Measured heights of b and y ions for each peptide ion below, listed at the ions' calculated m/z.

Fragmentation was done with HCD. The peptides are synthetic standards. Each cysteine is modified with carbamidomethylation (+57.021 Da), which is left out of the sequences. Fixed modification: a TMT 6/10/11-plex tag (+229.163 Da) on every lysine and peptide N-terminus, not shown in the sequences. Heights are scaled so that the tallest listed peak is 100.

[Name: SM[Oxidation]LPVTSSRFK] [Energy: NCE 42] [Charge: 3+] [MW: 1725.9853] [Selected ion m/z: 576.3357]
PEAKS
[262.18, 1] [y2^2] [317.20, 44] [b1] [340.23, 14] [y3^2] [376.28, 60] [y1] [383.74, 18] [y4^2]
[427.26, 31] [y5^2] [464.24, 27] [b2] [477.78, 5] [y6^2] [523.34, 70] [y2] [527.32, 16] [y7^2]
[575.84, 100] [y8^2] [577.32, 39] [b3] [632.38, 23] [y9^2] [705.90, 1] [y10^2] [766.48, 4] [y4]
[773.44, 4] [b5] [853.51, 5] [y5] [954.56, 9] [y6] [1053.63, 4] [y7] [1150.68, 35] [y8]
[1263.76, 1] [y9]
$$$$

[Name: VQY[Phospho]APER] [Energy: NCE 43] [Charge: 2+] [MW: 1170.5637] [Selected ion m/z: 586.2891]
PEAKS
[175.12, 100] [y1] [329.24, 28] [b1] [401.21, 18] [y3] [457.30, 35] [b2] [472.25, 7] [y4]
[700.33, 27] [b3] [771.36, 24] [b4] [843.34, 7] [y6] [997.46, 11] [b6]
$$$$

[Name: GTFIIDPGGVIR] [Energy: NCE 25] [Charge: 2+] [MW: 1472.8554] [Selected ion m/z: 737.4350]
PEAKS
[175.12, 3] [y1] [388.24, 1] [b2] [535.31, 1] [b3] [598.37, 100] [y6] [648.39, 2] [b4]
[761.48, 1] [b5] [876.50, 41] [b6]
$$$$

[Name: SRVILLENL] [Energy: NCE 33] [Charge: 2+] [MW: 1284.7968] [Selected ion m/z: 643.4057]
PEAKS
[132.10, 5] [y1] [246.14, 22] [y2] [375.19, 4] [y3] [399.77, 12] [b5^2] [456.32, 28] [b6^2]
[473.30, 3] [b2] [488.27, 2] [y4] [520.84, 77] [b7^2] [572.37, 2] [b3] [577.86, 100] [b8^2]
[601.36, 2] [y5] [685.46, 8] [b4] [798.54, 12] [b5] [911.62, 15] [b6] [1040.67, 22] [b7]
[1154.71, 5] [b8]
$$$$

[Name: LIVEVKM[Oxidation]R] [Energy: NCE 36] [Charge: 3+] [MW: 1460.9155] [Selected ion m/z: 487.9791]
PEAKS
[175.12, 73] [y1] [322.15, 1] [y2] [343.25, 56] [b1] [389.74, 18] [y4^2] [454.27, 2] [y5^2]
[456.34, 77] [b2] [503.80, 4] [y6^2] [555.41, 54] [b3] [560.34, 9] [y7^2] [570.89, 100] [b6^2]
[644.41, 13] [b7^2] [684.45, 79] [b4] [783.52, 13] [b5] [907.52, 1] [y5] [1006.59, 1] [y6]
$$$$

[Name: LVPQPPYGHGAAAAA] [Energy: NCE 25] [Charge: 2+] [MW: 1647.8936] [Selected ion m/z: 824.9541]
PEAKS
[343.25, 13] [b1] [431.22, 2] [y6] [442.32, 45] [b2] [568.28, 5] [y7] [609.85, 26] [b9^2]
[625.31, 4] [y8] [638.36, 23] [b10^2] [667.43, 32] [b4] [673.87, 60] [b11^2] [709.39, 80] [b12^2]
[744.91, 100] [b13^2] [764.49, 2] [b5] [780.43, 99] [b14^2] [885.42, 4] [y10] [982.47, 25] [y11]
[1024.60, 4] [b7] [1081.62, 8] [b8] [1207.59, 22] [y13] [1218.68, 5] [b9] [1306.65, 3] [y14]
$$$$

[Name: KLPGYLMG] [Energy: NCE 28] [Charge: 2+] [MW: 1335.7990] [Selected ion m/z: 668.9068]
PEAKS
[207.08, 6] [y2] [320.16, 2] [y3] [427.80, 6] [b4^2] [509.33, 46] [b5^2] [565.87, 100] [b6^2]
[587.43, 8] [b1] [631.39, 70] [b7^2] [637.30, 11] [y6] [700.51, 15] [b2] [750.39, 3] [y7]
[854.59, 1] [b4] [1017.65, 4] [b5] [1130.73, 3] [b6]
$$$$

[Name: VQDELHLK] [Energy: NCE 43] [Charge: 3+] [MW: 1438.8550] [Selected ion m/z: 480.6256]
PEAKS
[313.71, 23] [y3^2] [329.24, 30] [b1] [376.28, 87] [y1] [457.30, 21] [b2] [476.26, 1] [b6^2]
[489.36, 100] [y2] [572.32, 100] [b3] [626.42, 17] [y3] [701.37, 69] [b4] [739.50, 2] [y4]
[814.45, 18] [b5]
$$$$

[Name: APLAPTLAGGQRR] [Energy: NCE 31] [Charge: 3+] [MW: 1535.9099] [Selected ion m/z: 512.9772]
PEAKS
[175.12, 36] [y1] [230.14, 1] [y3^2] [258.65, 3] [y4^2] [287.16, 7] [y5^2] [301.21, 57] [b1]
[322.68, 12] [y6^2] [331.22, 1] [y2] [379.23, 9] [y7^2] [398.26, 3] [b2] [429.75, 2] [y8^2]
[478.28, 38] [y9^2] [511.34, 31] [b3] [570.34, 3] [y11^2] [573.32, 21] [y5] [582.38, 100] [b4]
[618.86, 97] [y12^2] [644.36, 16] [y6] [681.91, 29] [b12^2] [757.44, 5] [y7] [780.48, 19] [b6]
[858.49, 3] [y8] [893.57, 2] [b7] [955.54, 4] [y9]
$$$$

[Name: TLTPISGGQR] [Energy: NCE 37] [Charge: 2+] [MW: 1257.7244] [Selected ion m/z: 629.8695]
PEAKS
[175.12, 100] [y1] [331.22, 69] [b1] [360.20, 4] [y3] [417.22, 9] [y4] [444.30, 60] [b2]
[504.25, 15] [y5] [545.35, 95] [b3] [617.34, 5] [y6] [714.39, 93] [y7] [755.49, 31] [b5]
[815.44, 36] [y8] [842.52, 19] [b6] [899.54, 11] [b7] [928.52, 49] [y9] [1084.62, 21] [b9]
$$$$

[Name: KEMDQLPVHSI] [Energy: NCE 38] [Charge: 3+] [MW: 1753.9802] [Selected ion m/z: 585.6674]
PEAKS
[110.07, 77] [imm H] [132.10, 3] [y1] [219.13, 6] [y2] [294.22, 4] [b1^2] [356.19, 12] [y3]
[358.74, 4] [b2^2] [424.26, 2] [b3^2] [481.77, 55] [b4^2] [545.80, 81] [b5^2] [552.31, 2] [y5]
[587.43, 4] [b1] [602.34, 100] [b6^2] [650.87, 32] [b7^2] [700.40, 32] [b8^2] [716.47, 1] [b2]
[962.54, 3] [b4] [1090.60, 4] [b5] [1203.68, 4] [b6]
$$$$

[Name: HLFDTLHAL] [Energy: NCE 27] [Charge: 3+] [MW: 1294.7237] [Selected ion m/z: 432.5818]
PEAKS
[132.10, 14] [y1] [184.12, 14] [b1^2] [203.14, 17] [y2] [240.66, 12] [b2^2] [314.19, 7] [b3^2]
[340.20, 25] [y3] [367.23, 100] [b1] [371.71, 31] [b4^2] [422.23, 37] [b5^2] [453.28, 6] [y4]
[478.77, 10] [b6^2] [480.31, 54] [b2] [547.30, 16] [b7^2] [554.33, 9] [y5] [627.38, 4] [b3]
[669.36, 36] [y6] [816.43, 13] [y7] [843.46, 20] [b5] [956.54, 19] [b6]
$$$$

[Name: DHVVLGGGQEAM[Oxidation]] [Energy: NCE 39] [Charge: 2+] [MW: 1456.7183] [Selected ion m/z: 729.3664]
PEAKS
[166.05, 58] [y1] [237.09, 20] [y2] [345.20, 46] [b1] [366.13, 2] [y3] [425.75, 5] [b6^2]
[454.26, 25] [b7^2] [482.26, 100] [b2] [482.77, 3] [b8^2] [546.80, 2] [b9^2] [581.32, 79] [b3]
[680.39, 44] [b4] [793.48, 12] [b5] [850.50, 5] [b6] [907.52, 4] [b7] [964.54, 5] [b8]
[1092.60, 2] [b9]
$$$$

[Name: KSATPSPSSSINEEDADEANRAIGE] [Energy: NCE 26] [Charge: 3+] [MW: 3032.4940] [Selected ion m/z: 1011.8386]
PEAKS
[423.78, 40] [b4^2] [515.82, 40] [b6^2] [651.38, 20] [b9^2] [694.89, 60] [b10^2] [751.43, 100] [b11^2]
[808.46, 40] [b12^2] [846.54, 40] [b4] [859.43, 40] [y8] [872.98, 60] [b13^2] [937.50, 60] [b14^2]
[995.01, 80] [b15^2] [1002.44, 40] [y19^2] [1045.49, 40] [y10] [1088.04, 40] [b17^2] [1094.49, 20] [y21^2]
[1160.52, 40] [y11] [1532.65, 20] [y14]
$$$$